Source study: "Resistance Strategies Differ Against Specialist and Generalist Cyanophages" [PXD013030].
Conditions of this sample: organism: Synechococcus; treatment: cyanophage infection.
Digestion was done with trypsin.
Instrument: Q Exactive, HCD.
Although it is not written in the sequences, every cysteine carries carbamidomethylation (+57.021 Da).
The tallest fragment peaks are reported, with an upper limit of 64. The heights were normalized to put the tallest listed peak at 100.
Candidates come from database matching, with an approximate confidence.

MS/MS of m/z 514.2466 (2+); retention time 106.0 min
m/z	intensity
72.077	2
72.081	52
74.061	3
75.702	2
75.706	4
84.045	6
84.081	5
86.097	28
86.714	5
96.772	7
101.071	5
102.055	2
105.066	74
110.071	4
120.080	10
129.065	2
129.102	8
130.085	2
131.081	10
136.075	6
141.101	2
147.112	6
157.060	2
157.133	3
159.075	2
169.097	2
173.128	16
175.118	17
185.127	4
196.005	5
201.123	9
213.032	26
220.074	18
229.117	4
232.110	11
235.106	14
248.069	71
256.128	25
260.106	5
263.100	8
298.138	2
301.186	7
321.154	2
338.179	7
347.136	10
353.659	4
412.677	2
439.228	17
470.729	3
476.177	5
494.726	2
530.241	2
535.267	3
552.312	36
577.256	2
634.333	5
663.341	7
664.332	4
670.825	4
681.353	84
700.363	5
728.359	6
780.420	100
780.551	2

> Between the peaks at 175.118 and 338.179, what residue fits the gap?
The residue matching the gap of 163.061 is tyrosine (Y), residue mass 163.063.

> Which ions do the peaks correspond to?
780.420 y6, 681.353 y5, 248.069 b2, 72.081 immonium V, 552.312 y4, 86.097 immonium L/I, 220.074 a2, 439.228 y3, 175.118 y1, 232.110 CV-CO internal, 347.136 b3, 201.123 VE-CO internal, 338.179 y2, 663.341 y5-H2O, 136.075 immonium Y, 84.045 immonium E-H2O, 476.177 b4, 260.106 CV internal, 664.332 y5-NH3, 229.117 VE internal, 74.061 immonium T, 470.729 y7(2+), 321.154 y2-NH3, 102.055 immonium E

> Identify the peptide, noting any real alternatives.
SCVELTYR (confidence 99%)

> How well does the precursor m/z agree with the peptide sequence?
That is an error of -1.7 ppm, since the calculated m/z is 514.2475.

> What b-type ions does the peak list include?
b2, b3 and b4.

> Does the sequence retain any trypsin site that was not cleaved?
Count: 0.

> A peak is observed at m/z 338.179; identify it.
m/z 338.179 is y2: the last 2 residues (YR), charge 1+.